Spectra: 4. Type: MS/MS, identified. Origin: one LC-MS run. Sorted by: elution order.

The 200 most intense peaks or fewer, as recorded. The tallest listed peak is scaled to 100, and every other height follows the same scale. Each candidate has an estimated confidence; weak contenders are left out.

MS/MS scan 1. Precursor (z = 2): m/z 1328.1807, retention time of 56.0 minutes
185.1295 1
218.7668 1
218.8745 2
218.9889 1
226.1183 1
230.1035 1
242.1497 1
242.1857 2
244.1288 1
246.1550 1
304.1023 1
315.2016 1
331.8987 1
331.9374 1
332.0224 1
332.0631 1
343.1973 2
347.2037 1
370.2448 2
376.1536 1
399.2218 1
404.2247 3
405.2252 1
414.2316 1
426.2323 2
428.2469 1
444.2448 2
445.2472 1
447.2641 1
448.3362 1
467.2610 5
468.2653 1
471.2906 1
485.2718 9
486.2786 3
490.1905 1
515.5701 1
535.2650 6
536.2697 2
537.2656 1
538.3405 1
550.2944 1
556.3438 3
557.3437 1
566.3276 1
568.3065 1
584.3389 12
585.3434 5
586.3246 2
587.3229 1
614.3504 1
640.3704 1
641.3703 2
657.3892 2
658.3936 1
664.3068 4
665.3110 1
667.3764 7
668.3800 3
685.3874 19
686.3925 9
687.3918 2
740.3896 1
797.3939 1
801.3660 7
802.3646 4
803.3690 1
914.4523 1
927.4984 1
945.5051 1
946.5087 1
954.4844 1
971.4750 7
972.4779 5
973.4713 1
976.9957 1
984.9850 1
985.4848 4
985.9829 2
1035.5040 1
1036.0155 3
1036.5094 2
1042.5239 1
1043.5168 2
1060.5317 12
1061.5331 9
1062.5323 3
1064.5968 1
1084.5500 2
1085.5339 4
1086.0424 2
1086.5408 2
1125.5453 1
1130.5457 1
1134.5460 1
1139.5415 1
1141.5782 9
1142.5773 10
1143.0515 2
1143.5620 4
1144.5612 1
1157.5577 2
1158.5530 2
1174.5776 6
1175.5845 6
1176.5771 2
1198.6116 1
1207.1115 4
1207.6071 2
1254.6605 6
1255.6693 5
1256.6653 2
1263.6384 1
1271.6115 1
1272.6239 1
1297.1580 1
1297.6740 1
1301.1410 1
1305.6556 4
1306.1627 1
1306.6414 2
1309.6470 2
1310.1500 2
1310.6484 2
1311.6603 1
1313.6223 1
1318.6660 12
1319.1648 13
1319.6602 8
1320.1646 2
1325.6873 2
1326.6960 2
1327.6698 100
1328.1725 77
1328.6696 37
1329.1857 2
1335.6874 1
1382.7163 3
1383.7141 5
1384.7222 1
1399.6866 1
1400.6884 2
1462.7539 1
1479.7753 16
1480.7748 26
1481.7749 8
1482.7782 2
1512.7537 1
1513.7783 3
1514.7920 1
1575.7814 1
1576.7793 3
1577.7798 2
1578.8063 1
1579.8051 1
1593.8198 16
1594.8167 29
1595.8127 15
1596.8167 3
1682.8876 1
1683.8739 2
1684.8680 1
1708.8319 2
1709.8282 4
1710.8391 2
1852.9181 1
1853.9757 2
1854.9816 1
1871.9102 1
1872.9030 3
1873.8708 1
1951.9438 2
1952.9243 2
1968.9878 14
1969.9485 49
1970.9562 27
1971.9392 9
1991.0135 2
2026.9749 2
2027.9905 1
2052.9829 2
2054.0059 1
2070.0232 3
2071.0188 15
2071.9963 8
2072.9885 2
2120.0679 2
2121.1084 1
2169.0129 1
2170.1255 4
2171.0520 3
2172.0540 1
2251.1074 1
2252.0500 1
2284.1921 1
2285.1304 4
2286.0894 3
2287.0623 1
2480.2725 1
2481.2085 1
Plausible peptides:
* AGLKDVTPYDN(+0.98)PGALGLGIHEMGTAR at M+1 - strong, 85%
Molecular formula: C115H184N32O38S; Matched intensity: 82%
Interpreted peaks:
internal AL 185.1295
internal PGA 226.1183
b3 242.1497
internal LK 242.1857
internal KD 244.1288
y2 246.1550
internal KDV 343.1973
y3 347.2037
b4 370.2448
internal PYD 376.1536
y4 404.2247
y4 isotope 405.2252
internal KDVT 444.2448
internal KDVT isotope 445.2472
b5-H2O 467.2610
b5-H2O isotope 468.2653
b5 485.2718
b5 isotope 486.2786
y5 535.2650
y5 isotope 536.2697
a6 556.3438
a6 isotope 557.3437
b6-H2O 566.3276
b6 584.3389
b6 isotope 585.3434
a7 657.3892
a7 isotope 658.3936
y6 664.3068
y6 isotope 665.3110
b7-H2O 667.3764
b7-H2O isotope 668.3800
b7 685.3874
b7 isotope 686.3925
b7 2nd isotope 687.3918
y15²⁺ 740.3896
y7 801.3660
y7 isotope 802.3646
y7 2nd isotope 803.3690
y8 914.4523
b19²⁺ 927.4984
b9 945.5051
b9 isotope 946.5087
y9 971.4750
y9 isotope 972.4779
y19²⁺ 985.4848
y19²⁺ isotope 985.9829
y20²⁺ 1036.0155
y20²⁺ isotope 1036.5094
b10-H2O 1042.5239
b10-NH3 1043.5168
b10 1060.5317
b10 isotope 1061.5331
b10 2nd isotope 1062.5323
y10 1084.5500
y21²⁺ 1085.5339
y21²⁺ isotope 1086.0424
y21²⁺ 2nd isotope 1086.5408
y22-NH3²⁺ 1134.5460
y11 1141.5782
y11 isotope 1142.5773
y22²⁺ 1143.0515
y22²⁺ isotope 1143.5620
b11-H2O 1157.5577
b11-H2O isotope 1158.5530
y23²⁺ 1207.1115
y23²⁺ isotope 1207.6071
y12 1254.6605
y12 isotope 1255.6693
y12 2nd isotope 1256.6653
y24²⁺ 1263.6384
b12 1272.6239
p-H2O²⁺ 1318.6660
p-H2O²⁺ isotope 1319.1648
p-H2O²⁺ 2nd isotope 1319.6602
p-H2O²⁺ 3rd isotope 1320.1646
y13 1325.6873
y13 isotope 1326.6960
p²⁺ 1327.6698
p²⁺ isotope 1328.1725
p²⁺ 2nd isotope 1328.6696
y14 1382.7163
y14 isotope 1383.7141
y14 2nd isotope 1384.7222
b14 1400.6884
y15-NH3 1462.7539
y15 1479.7753
y15 isotope 1480.7748
y15 2nd isotope 1481.7749
y15 3rd isotope 1482.7782
b15 1513.7783
b15 isotope 1514.7920
y16-H2O 1576.7793
y16-H2O isotope 1577.7798
y16 1594.8167
y16 isotope 1595.8127
y16 2nd isotope 1596.8167
b17 1683.8739
b17 isotope 1684.8680
y17 1709.8282
y17 isotope 1710.8391
b19 1853.9757
b19 isotope 1854.9816
y18 1872.9030
y19-H2O 1951.9438
y19 1969.9485
y19 isotope 1970.9562
b20 1991.0135
y20-H2O 2052.9829
y20 2071.0188
b21 2120.0679
b22 2251.1074

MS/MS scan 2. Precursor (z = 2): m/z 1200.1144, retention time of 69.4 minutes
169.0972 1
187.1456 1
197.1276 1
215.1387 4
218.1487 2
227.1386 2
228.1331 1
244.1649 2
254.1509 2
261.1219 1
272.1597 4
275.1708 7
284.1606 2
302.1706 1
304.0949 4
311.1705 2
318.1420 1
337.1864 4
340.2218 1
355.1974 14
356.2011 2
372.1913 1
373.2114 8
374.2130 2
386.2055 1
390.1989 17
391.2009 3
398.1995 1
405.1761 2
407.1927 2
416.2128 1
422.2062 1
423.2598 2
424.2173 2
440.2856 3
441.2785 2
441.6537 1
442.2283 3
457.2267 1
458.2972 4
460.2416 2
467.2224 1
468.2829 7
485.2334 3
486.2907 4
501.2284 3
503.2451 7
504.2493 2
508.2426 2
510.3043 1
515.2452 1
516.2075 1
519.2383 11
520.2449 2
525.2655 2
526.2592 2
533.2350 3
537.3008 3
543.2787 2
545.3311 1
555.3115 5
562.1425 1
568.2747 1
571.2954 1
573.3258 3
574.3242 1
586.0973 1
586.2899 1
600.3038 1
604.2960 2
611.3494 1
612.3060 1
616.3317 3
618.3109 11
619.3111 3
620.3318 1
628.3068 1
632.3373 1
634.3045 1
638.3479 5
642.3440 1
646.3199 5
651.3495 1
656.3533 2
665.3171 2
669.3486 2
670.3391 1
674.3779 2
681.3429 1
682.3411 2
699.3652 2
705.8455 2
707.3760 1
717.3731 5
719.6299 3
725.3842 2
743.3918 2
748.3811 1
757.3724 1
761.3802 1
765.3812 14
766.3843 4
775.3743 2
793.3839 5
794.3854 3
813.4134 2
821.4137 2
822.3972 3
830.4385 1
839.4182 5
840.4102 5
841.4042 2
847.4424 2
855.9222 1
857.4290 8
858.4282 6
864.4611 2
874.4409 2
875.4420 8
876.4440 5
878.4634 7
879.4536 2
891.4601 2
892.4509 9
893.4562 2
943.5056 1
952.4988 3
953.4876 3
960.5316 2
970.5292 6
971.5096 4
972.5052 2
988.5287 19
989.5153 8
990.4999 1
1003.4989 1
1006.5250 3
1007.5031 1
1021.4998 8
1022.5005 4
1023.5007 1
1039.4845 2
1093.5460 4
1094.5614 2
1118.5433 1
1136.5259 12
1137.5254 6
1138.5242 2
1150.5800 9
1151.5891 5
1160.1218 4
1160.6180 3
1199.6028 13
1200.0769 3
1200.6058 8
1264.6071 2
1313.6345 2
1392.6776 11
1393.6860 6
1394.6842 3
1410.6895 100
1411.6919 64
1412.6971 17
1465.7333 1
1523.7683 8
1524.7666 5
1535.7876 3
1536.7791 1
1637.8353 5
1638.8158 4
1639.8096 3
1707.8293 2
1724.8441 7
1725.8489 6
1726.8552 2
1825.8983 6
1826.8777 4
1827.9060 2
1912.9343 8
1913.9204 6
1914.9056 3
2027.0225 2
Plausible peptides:
* TGITLSTSNIPYGSQLFVEN(+0.98)GAK at M+1 - strong, 90%
Molecular formula: C106H168N26O37; Matched intensity: 66%
Interpreted peaks:
internal IT-CO 187.1456
internal IT-H2O 197.1276
internal IT 215.1387
y2 218.1487
internal NI 228.1331
a3 244.1649
b3-H2O 254.1509
internal PY 261.1219
b3 272.1597
y3 275.1708
internal TLS-H2O 284.1606
internal TLS 302.1706
internal PYG 318.1420
b4-H2O 355.1974
b4-H2O isotope 356.2011
b4 373.2114
b4 isotope 374.2130
internal GSQL 386.2055
y4 390.1989
y4 isotope 391.2009
internal PYGS 405.1761
internal TSNI 416.2128
a5 458.2972
b5-H2O 468.2829
b5 486.2907
y5-H2O 501.2284
y5 519.2383
y5 isotope 520.2449
internal PYGSQ 533.2350
a6 545.3311
b6-H2O 555.3115
b6 573.3258
b6 isotope 574.3242
y6-H2O 600.3038
y6 618.3109
y6 isotope 619.3111
internal PYGSQL 646.3199
b7-H2O 656.3533
b7 674.3779
y13²⁺ 705.8455
b8-H2O 743.3918
y7 765.3812
y7 isotope 766.3843
b9-H2O 857.4290
b9-H2O isotope 858.4282
b9 875.4420
b9 isotope 876.4440
y8 878.4634
a10 960.5316
b10-H2O 970.5292
b10-NH3 971.5096
b10-NH3 isotope 972.5052
b10 988.5287
y9 1006.5250
y10 1093.5460
y11 1150.5800
y11 isotope 1151.5891
p²⁺ 1199.6028
y12 1313.6345
b14 1392.6776
b14 isotope 1393.6860
b14 2nd isotope 1394.6842
y13 1410.6895
y13 isotope 1411.6919
y13 2nd isotope 1412.6971
y14 1523.7683
y14 isotope 1524.7666
y15 1637.8353
y16-NH3 1707.8293
y16 1724.8441
y16 isotope 1725.8489
y16 2nd isotope 1726.8552
y17 1825.8983
y18 1912.9343

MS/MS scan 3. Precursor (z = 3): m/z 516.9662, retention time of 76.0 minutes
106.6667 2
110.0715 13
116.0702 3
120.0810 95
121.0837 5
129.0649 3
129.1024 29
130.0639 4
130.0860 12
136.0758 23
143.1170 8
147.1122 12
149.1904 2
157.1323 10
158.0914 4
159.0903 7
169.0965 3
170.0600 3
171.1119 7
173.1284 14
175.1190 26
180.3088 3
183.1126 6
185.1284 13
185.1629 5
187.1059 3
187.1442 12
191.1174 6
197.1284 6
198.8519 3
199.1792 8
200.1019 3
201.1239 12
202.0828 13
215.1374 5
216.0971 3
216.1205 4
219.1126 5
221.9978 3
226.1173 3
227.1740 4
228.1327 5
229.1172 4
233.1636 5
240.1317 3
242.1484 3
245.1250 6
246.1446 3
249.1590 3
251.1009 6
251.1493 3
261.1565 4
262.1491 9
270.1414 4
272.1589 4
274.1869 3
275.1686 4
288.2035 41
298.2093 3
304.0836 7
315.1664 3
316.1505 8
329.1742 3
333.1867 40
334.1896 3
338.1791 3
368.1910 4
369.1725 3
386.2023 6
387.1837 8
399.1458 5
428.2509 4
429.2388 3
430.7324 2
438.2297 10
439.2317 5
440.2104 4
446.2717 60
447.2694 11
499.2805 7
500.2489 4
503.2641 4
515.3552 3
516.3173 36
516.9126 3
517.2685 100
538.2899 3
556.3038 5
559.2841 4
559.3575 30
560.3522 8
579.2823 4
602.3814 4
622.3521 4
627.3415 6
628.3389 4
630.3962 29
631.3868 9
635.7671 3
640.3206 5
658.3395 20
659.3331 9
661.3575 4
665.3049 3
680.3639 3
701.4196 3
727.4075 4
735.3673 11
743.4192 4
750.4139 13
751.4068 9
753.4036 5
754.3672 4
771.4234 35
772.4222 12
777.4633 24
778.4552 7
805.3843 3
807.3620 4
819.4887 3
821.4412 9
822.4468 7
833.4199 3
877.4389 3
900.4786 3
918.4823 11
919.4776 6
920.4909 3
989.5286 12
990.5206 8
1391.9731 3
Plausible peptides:
* KLDDSVLFAILASR at M+1 - very strong, 99%
Molecular formula: C70H118N18O21; Matched intensity: 42%
Interpreted peaks:
imm F 120.0810
imm F isotope 121.0837
internal AI-CO 157.1323
y1-NH3 158.0914
internal SV-H2O 169.0965
y1 175.1190
internal AI 185.1284
internal SV 187.1059
internal FA-CO 191.1174
internal IL-CO 199.1792
internal LD-CO 201.1239
internal FA 219.1126
internal IL 227.1740
internal LD 229.1172
y2-NH3 245.1250
y2 262.1491
internal LAS 272.1589
internal AIL 298.2093
y3 333.1867
y3 isotope 334.1896
y4-NH3 429.2388
y4 446.2717
y5 559.3575
y6 630.3962
b6-H2O 640.3206
b6 658.3395
b7-H2O 753.4036
b7 771.4234
b7 isotope 772.4222
y7 777.4633
b8-H2O 900.4786
b8 918.4823
b8 isotope 919.4776
b9 989.5286

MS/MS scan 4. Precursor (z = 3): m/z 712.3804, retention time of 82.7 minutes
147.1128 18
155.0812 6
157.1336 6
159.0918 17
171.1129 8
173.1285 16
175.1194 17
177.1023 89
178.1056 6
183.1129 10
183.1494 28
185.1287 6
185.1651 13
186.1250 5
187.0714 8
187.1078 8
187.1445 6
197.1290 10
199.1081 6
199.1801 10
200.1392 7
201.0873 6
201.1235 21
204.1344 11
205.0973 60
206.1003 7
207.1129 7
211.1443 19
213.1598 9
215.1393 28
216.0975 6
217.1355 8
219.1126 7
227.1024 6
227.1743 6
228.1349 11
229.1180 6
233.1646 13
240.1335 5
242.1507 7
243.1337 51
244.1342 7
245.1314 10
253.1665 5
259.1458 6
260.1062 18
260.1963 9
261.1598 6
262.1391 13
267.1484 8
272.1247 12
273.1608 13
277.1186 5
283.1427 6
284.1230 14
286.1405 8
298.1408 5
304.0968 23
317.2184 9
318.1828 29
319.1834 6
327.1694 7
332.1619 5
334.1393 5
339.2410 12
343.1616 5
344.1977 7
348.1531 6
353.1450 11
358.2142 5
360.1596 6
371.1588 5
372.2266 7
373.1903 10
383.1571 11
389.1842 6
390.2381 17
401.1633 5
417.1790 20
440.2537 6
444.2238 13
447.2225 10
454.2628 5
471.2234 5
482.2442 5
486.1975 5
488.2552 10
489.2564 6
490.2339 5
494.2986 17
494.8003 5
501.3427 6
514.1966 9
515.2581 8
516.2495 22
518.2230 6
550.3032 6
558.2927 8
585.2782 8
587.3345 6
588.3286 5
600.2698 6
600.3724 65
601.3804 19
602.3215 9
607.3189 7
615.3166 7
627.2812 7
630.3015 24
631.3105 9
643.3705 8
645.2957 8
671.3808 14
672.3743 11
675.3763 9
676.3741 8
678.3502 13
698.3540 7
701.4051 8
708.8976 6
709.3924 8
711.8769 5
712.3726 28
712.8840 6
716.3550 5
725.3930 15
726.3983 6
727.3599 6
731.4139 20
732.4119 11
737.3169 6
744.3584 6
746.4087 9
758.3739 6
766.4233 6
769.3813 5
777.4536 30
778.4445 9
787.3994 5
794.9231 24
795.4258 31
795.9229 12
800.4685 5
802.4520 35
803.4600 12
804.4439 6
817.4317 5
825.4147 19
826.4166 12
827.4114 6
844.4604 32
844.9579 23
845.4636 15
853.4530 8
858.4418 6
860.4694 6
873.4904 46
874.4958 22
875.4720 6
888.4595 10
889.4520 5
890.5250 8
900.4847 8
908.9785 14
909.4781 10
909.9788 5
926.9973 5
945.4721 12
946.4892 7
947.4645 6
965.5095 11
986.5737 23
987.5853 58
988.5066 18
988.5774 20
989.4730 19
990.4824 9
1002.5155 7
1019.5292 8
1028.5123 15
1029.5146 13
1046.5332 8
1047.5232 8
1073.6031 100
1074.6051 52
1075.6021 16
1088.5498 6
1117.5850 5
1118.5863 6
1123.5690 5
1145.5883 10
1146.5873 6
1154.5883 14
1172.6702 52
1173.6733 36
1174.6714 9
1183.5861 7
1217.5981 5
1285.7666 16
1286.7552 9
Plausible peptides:
* GFLEVGDMLVSLAAMPIKDK at M+1 - very strong, 99%
Molecular formula: C96H160N22O28S2; Matched intensity: 55%
Interpreted peaks:
y1 147.1128
internal LA-CO 157.1336
internal SL-CO 173.1285
a2 177.1023
a2 isotope 178.1056
internal SL-H2O 183.1129
internal PI-CO 183.1494
internal LA 185.1287
internal LV-CO 185.1651
y3-NH3²⁺ 187.1078
internal SL 201.1235
b2 205.0973
b2 isotope 206.1003
internal PI 211.1443
internal LV 213.1598
internal LE-CO 215.1393
internal ML-CO 217.1355
internal EV 229.1180
internal FL-CO 233.1646
internal LE 243.1337
internal LE isotope 244.1342
internal ML 245.1314
internal FL 261.1598
y2 262.1391
internal VGD 272.1247
internal EVG 286.1405
internal GDM 304.0968
b3 318.1828
b3 isotope 319.1834
internal PIK 339.2410
internal MLV 344.1977
internal DML 360.1596
y3-H2O 372.2266
y3 390.2381
internal GDML 417.1790
b4 447.2225
internal PIKD 454.2628
y5 600.3724
y5 isotope 601.3804
y12²⁺ 643.3705
y13²⁺ 708.8976
y6 731.4139
y6 isotope 732.4119
y14²⁺ 766.4233
y15²⁺ 794.9231
y15²⁺ isotope 795.4258
y15²⁺ 2nd isotope 795.9229
y7 802.4520
y7 isotope 803.4600
y16²⁺ 844.4604
y16²⁺ isotope 844.9579
y16²⁺ 2nd isotope 845.4636
y8 873.4904
y8 isotope 874.4958
y17-NH3²⁺ 900.4847
y17²⁺ 908.9785
y17²⁺ isotope 909.4781
y17²⁺ 2nd isotope 909.9788
y18²⁺ 965.5095
y9 986.5737
y9 isotope 987.5853
y10 1073.6031
y10 isotope 1074.6051
y10 2nd isotope 1075.6021
y11 1172.6702
y11 isotope 1173.6733
y11 2nd isotope 1174.6714
y12 1285.7666

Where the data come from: This sample is of Maribacter sp. MAR_2009_72 origin. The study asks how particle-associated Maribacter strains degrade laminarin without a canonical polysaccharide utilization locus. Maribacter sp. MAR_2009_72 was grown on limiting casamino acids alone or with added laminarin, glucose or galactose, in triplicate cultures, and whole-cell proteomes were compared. Digest: trypsin. MS/MS on Q Exactive HF, fragmentation by HCD.